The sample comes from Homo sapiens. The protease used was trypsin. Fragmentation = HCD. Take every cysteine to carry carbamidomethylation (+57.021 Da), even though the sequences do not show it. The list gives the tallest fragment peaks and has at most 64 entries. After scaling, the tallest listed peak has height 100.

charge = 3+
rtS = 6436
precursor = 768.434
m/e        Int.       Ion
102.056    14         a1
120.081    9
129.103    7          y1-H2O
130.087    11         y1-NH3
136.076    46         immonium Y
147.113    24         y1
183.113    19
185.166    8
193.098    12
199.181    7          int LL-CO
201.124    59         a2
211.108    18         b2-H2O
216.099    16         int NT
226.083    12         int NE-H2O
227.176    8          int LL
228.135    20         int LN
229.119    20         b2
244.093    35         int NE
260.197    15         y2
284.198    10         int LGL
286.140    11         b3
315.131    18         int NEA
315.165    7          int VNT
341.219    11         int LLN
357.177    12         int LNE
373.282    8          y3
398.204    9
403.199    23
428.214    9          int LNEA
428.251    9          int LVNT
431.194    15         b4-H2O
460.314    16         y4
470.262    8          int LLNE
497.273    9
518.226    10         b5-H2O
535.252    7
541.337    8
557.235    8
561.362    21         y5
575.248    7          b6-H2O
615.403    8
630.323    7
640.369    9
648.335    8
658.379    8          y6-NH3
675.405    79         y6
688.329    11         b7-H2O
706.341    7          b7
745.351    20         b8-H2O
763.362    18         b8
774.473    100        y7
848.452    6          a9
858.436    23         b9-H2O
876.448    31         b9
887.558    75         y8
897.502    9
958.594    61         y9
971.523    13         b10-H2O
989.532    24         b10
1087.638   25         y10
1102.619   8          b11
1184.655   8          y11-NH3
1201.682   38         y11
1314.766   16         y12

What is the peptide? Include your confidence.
{"EVGYSGLGLLLNEALVNTSLIK": "99%"}

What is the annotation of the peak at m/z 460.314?
m/z 460.314: y4, the last 4 residues (SLIK), charge 1+.

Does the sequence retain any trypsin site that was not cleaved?
The peptide contains none.